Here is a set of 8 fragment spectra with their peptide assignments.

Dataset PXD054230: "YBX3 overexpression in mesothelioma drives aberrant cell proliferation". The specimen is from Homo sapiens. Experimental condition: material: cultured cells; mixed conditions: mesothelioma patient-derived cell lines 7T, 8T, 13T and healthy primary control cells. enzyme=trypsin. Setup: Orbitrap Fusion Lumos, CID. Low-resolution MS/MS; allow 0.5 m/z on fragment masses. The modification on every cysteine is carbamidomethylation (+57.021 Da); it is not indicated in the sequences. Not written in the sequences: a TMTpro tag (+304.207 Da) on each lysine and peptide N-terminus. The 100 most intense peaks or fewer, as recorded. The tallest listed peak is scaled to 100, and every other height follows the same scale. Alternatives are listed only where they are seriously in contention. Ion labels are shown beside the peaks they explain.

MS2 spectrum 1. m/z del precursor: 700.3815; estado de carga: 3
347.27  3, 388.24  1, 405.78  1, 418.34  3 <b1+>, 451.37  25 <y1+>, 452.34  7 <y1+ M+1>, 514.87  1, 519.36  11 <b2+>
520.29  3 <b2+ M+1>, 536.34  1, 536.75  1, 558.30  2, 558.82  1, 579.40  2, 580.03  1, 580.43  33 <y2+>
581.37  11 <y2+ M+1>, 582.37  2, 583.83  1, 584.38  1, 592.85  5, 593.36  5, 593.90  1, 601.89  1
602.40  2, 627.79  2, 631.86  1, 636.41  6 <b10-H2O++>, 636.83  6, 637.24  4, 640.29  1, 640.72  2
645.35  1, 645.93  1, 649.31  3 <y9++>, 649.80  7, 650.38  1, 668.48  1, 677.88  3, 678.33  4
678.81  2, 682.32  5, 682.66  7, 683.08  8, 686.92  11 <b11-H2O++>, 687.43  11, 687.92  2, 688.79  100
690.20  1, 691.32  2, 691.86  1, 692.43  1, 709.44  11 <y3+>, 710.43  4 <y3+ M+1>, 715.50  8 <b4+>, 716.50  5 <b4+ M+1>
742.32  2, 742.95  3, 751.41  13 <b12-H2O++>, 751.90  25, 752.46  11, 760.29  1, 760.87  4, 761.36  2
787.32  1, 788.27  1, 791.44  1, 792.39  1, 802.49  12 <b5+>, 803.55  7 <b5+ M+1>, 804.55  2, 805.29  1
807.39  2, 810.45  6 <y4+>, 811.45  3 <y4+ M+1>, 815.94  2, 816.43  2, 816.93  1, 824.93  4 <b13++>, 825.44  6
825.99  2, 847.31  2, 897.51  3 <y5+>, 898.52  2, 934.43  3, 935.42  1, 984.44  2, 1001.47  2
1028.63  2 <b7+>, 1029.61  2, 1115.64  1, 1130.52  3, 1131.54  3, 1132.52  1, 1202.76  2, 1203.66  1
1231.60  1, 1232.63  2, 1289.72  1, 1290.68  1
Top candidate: LTPVSPESSSTEEK
ID confidence: 99%
Other possibilities: nothing close
Error: -3.0 ppm | Explained intensity: 39% | Protein's organism: Homo sapiens

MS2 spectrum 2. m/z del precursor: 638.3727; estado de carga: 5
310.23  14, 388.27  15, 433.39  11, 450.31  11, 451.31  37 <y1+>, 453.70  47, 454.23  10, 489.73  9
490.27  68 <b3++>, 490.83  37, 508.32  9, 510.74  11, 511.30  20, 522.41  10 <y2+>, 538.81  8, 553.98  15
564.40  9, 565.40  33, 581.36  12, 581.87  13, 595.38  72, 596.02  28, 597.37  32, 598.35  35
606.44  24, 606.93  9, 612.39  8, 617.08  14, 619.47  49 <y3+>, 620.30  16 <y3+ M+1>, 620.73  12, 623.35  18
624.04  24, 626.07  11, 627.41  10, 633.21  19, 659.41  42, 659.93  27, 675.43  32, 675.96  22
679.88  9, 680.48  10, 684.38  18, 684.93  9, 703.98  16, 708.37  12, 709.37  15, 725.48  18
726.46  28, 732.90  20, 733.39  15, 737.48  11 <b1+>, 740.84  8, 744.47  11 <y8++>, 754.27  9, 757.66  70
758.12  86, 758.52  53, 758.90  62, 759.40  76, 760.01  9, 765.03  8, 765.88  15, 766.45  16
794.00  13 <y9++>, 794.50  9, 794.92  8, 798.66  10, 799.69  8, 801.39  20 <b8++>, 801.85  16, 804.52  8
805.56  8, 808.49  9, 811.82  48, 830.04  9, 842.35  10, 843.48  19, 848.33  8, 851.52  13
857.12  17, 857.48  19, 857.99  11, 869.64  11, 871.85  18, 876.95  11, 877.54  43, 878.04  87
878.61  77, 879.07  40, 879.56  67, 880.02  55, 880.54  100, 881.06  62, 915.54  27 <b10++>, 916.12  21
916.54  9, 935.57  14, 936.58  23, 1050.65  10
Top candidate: KLENCNYAVELGKHPAK
ID confidence: 99%
Other possibilities: nothing close
Error: -1.8 ppm | Explained intensity: 11% | Protein's organism: Homo sapiens

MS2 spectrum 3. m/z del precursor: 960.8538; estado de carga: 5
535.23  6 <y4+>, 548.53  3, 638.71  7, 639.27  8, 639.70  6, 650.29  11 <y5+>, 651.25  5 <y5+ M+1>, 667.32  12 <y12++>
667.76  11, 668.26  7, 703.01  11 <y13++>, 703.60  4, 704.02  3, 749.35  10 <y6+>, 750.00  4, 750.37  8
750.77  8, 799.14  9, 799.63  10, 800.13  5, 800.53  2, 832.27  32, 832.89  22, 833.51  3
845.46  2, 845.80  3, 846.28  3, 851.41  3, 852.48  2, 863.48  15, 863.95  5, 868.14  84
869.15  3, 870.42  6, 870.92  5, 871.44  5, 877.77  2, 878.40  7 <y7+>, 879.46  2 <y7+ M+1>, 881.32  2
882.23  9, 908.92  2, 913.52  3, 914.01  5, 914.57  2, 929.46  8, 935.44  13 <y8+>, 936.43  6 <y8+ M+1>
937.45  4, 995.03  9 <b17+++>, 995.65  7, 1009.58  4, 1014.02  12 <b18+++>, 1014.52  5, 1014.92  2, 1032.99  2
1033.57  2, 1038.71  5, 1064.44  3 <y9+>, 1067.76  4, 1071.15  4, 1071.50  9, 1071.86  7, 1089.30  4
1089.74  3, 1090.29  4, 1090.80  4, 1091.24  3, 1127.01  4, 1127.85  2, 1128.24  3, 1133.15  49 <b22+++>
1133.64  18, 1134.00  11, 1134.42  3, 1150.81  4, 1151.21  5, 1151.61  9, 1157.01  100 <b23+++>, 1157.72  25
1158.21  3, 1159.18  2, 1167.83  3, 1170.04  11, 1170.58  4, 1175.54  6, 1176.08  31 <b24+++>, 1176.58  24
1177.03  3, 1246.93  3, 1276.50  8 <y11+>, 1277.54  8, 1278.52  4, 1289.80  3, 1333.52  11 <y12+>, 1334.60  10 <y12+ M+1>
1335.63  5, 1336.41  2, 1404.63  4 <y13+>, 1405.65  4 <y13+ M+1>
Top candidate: KVDVDEYDENKFVDEEDGGDGQAGPDEGEVDSCLR
ID confidence: 98%
Other possibilities: nothing close
Error: -2.6 ppm | Explained intensity: 37% | Protein's organism: Homo sapiens

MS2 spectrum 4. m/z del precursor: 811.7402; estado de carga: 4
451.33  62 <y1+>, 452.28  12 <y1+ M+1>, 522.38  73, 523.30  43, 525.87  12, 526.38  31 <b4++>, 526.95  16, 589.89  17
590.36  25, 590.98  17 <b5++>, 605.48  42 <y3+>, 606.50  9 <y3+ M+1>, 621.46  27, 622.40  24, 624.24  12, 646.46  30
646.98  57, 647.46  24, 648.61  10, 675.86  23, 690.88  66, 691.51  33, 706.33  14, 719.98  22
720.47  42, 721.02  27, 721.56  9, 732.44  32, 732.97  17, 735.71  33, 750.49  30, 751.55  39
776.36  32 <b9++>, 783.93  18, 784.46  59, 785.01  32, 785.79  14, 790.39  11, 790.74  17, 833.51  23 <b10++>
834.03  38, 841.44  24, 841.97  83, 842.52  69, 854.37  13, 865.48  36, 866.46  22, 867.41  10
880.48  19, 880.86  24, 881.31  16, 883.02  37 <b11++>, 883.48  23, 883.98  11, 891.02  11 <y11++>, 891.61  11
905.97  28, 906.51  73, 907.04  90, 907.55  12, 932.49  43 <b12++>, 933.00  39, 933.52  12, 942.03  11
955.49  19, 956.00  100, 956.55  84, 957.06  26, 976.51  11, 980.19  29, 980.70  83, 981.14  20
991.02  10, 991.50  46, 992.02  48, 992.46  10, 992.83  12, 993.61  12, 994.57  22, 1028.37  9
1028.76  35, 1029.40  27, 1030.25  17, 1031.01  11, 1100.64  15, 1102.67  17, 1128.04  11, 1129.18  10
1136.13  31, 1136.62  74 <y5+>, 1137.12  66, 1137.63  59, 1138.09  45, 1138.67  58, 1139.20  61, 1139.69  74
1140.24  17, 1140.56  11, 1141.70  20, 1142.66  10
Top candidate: KAQDEGLLSDVVPFKVPGK
ID confidence: 90%
Other possibilities: nothing close
Error: -2.1 ppm | Explained intensity: 13% | Protein's organism: Homo sapiens

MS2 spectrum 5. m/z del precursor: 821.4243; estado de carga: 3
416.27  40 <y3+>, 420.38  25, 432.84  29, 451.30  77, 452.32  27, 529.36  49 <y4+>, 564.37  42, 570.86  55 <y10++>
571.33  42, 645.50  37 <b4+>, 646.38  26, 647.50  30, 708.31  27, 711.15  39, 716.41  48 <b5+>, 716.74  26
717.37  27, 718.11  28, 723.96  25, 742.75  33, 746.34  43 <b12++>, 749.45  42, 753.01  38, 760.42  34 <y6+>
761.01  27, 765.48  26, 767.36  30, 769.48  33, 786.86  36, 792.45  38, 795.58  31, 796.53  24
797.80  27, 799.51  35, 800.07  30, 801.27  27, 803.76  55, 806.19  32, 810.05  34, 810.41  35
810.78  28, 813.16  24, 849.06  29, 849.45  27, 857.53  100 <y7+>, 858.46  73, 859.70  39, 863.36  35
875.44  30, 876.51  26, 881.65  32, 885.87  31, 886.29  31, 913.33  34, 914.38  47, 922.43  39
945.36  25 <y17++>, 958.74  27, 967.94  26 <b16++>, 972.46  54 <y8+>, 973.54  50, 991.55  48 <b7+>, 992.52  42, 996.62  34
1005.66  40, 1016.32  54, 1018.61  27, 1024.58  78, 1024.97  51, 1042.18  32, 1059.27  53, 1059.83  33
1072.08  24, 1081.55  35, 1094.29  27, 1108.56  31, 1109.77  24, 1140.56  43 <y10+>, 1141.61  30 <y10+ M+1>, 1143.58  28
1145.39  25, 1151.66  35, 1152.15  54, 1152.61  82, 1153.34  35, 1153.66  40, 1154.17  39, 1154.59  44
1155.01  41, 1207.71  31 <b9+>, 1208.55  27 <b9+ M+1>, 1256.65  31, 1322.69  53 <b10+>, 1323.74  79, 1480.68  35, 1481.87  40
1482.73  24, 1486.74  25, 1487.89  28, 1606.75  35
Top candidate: VVAAAFQSEDPADPCALLQR
ID confidence: 99%
Other possibilities: nothing close
Error: -3.5 ppm | Explained intensity: 20% | Protein's organism: Homo sapiens

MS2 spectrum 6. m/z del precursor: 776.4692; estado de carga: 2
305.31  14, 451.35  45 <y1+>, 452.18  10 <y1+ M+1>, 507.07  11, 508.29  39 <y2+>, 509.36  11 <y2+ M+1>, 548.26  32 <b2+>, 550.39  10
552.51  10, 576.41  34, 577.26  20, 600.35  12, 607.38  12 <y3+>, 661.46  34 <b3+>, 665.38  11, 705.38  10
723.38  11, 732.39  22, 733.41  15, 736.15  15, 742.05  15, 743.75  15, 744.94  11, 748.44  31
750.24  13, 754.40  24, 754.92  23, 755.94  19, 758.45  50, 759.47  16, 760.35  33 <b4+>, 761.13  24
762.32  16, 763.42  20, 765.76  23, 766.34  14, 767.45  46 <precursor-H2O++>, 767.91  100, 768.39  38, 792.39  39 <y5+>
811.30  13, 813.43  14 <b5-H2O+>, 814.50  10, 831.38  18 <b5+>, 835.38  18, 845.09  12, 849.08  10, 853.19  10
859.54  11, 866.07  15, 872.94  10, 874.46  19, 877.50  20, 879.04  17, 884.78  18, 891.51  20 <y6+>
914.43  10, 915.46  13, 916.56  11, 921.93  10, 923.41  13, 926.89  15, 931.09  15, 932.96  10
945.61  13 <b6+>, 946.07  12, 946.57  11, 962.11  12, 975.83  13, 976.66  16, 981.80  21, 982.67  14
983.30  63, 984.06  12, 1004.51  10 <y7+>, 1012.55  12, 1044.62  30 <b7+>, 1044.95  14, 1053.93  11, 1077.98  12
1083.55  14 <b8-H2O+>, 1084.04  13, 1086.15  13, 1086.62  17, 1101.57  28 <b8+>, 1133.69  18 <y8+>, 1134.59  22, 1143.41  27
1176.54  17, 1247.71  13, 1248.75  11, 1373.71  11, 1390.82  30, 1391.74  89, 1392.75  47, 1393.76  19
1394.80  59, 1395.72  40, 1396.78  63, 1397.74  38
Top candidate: NEIVANVGK
ID confidence: 99%
Other possibilities: nothing close
Error: -2.5 ppm | Explained intensity: 22% | Protein's organism: Homo sapiens

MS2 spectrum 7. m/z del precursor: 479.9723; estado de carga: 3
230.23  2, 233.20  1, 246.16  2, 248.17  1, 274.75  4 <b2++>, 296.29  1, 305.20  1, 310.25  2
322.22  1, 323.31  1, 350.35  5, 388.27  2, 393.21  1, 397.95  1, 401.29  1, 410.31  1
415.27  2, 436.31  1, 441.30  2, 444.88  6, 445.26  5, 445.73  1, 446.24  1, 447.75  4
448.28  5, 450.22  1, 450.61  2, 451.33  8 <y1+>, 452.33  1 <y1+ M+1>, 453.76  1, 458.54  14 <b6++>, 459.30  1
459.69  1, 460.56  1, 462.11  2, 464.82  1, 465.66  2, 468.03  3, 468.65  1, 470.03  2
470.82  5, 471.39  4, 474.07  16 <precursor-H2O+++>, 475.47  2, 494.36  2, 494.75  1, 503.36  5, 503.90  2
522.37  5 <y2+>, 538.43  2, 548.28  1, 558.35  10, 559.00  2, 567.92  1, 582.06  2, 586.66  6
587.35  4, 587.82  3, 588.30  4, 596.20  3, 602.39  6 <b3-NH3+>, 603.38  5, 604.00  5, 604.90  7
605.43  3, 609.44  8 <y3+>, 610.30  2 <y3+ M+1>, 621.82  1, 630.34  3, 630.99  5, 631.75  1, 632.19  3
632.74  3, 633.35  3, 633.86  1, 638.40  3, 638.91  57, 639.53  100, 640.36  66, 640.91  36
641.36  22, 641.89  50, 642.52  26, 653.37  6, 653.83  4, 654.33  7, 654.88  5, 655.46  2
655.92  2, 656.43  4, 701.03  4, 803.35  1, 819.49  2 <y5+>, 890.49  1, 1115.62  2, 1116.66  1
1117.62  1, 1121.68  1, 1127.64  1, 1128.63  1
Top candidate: SRAPISAK
ID confidence: 90%
Other possibilities: nothing close
Error: -0.7 ppm | Explained intensity: 10%

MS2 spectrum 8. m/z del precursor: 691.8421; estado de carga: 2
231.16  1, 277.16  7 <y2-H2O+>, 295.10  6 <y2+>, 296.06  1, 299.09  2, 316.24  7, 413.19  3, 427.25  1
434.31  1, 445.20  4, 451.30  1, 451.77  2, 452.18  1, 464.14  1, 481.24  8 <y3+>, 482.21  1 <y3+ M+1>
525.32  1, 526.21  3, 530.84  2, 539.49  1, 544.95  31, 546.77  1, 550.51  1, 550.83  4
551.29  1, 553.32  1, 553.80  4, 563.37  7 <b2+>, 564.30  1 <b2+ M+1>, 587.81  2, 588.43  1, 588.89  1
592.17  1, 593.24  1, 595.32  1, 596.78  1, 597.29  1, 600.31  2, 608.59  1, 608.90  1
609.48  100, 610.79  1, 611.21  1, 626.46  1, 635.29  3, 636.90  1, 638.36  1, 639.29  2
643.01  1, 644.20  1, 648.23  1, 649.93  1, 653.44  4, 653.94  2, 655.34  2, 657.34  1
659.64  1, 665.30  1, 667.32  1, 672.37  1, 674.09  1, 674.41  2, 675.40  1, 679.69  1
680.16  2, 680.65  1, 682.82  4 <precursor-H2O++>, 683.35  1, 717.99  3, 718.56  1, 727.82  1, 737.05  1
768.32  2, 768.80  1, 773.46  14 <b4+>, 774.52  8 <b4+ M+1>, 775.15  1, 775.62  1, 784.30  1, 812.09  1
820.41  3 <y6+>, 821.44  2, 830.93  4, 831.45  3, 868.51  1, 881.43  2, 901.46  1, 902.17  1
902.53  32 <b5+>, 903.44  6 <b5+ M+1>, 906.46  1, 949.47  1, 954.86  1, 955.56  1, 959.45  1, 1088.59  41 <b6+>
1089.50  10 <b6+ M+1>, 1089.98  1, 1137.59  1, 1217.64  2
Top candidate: EEPIEWEF
ID confidence: 99%
Other possibilities: nothing close
Error: -2.2 ppm | Explained intensity: 36% | Protein's organism: Homo sapiens